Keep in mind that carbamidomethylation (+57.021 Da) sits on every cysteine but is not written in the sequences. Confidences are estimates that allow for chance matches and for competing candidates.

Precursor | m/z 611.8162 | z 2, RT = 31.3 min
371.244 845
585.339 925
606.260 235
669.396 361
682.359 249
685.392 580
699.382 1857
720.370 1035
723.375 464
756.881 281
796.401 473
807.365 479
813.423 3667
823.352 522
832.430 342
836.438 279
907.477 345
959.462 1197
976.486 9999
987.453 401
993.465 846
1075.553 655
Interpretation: FVYNNDVVPR
Confidence: secure, 99%
Modified residues: none
Elemental formula: C56H83N15O16
Calculated monoisotopic mass: 1221.6142 Da
Intensity explained: 76%
Bond coverage: 6 of 9
Residues whose order the peaks leave open: D6-V7, V8-R10
Peak labels: y8 = 976.49, y7 = 813.42, y6 = 699.38, y8-NH3 = 959.46, y5 = 585.34, y3 = 371.24, y9 = 1075.55, y7-NH3 = 796.40, y6-NH3 = 682.36

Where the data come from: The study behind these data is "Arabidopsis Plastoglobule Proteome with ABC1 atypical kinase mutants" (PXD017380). The sample was taken from Arabidopsis thaliana. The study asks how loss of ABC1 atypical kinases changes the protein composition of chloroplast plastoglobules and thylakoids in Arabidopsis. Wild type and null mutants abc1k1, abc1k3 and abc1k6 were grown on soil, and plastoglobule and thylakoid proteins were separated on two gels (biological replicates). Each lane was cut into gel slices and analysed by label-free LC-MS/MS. Conditions of this sample: strain: Col-0; time: 2.5 weeks growth; medium: soil, 16 hour photoperiod. The digestion used trypsin. Note that the instrument was Q Exactive.